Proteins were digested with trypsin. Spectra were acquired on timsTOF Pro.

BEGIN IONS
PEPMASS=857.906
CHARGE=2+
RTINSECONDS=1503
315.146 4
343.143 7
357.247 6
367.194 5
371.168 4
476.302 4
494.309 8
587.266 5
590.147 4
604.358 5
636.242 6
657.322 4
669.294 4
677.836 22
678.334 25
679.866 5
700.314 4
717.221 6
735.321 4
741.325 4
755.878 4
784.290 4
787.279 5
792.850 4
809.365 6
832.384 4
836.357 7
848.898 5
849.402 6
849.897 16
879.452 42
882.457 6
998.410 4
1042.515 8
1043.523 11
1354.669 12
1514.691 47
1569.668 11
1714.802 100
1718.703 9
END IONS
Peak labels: 343.143 = b3-H2O; 357.247 = y3; 476.302 = y4-H2O; 494.309 = y4; 677.836 = y11++; 678.334 = y11++ 13C; 792.850 = y13-NH3++; 836.357 = b7; 848.898 = precursor-H2O++; 849.402 = precursor-NH3++; 879.452 = y7; 1042.515 = y8; 1354.669 = y11; 1514.691 = y12; 1714.802 = precursor
Top hit: LSC(cam)PSQYPC(cam)QHPIK
Certainty: 0.90
Runners-up: none found
Intensity explained: 68%
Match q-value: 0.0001
Neutral mass: 1713.797 Da